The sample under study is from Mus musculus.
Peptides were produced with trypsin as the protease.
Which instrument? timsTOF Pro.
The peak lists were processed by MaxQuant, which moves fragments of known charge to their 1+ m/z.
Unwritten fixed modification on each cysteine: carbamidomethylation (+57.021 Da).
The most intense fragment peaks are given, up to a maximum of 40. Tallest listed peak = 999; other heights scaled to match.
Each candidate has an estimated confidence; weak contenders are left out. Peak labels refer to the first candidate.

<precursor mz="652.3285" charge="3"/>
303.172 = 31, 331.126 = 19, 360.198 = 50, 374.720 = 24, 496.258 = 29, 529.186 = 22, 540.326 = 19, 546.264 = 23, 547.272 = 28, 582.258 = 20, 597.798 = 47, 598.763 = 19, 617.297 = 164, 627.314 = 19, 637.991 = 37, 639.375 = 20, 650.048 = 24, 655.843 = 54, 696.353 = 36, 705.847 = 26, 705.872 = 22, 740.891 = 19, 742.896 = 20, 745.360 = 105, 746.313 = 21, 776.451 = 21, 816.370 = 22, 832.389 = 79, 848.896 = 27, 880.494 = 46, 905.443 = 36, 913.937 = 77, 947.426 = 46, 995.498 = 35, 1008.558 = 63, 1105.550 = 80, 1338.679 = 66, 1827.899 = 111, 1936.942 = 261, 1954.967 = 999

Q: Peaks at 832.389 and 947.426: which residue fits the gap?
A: With a residue mass of 115.027, aspartate (D) matches the gap of 115.037.

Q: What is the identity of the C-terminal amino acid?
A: R, that is, arginine.

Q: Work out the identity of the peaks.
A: 1954.967 -> prec | 617.297 -> y7 | 745.360 -> y8 | 832.389 -> y9 | 913.937 -> y19^2 | 1338.679 -> b13 | 1008.558 -> b10 | 360.198 -> y4 | 880.494 -> b9 | 947.426 -> y10 | 696.353 -> b14-H2O^2 | 905.443 -> y19-NH3^2 | 303.172 -> y3 | 546.264 -> y6 | 776.451 -> b8-NH3 | 331.126 -> internal SQD | 740.891 -> b15^2

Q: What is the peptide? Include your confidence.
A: KPTRPAAASQDSQAADGAGR
Match confidence: 99%

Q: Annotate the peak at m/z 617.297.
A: The peak at m/z 617.297 is y7: the last 7 residues (AADGAGR), charge 1+.

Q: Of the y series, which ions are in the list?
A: y3, y4, y6, y7, y8, y9, y10 and y19.